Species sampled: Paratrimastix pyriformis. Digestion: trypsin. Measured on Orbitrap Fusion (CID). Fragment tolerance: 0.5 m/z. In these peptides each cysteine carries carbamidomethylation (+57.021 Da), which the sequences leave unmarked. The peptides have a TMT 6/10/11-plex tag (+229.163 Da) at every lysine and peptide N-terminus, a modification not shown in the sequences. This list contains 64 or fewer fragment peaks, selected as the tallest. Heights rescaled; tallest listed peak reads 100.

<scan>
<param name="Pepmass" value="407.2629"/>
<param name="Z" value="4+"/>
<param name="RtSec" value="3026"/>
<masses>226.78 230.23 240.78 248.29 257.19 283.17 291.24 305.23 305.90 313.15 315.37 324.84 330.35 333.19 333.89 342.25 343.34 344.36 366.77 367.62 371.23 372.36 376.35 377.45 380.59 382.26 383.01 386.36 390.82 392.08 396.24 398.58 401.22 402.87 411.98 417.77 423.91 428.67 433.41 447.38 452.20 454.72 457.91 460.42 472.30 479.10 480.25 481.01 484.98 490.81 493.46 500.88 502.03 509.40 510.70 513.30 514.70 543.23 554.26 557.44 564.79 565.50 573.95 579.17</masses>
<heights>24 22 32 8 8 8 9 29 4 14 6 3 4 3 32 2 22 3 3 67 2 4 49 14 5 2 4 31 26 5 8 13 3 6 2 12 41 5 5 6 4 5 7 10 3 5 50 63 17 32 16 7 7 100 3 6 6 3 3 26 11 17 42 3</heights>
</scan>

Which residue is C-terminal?
K, lysine.

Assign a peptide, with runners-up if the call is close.
IHEGNLKK (very strong)

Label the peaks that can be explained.
509.40 [y5 2+], 481.01 [y4 2+], 480.25 [b2], 376.35 [y1], 573.95 [y6 2+], 423.91 [y3 2+], 240.78 [b2 2+], 333.89 [b4 2+], 305.23 [b3 2+], 390.82 [b5 2+], 343.34 [b1], 377.45 [y1 13C]

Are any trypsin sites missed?
The peptide has 1, after K7.

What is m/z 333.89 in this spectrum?
m/z 333.89 = b4 2+; the first 4 residues (IHEG), charge 2+.

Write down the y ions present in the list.
y1, y3, y4, y5 and y6.

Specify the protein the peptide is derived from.
Aconitate hydratase, mitochondrial (PAPYR_5378, A0ABQ8UQ67), residues 689 to 696 (not unique: other genes encoding it, 1).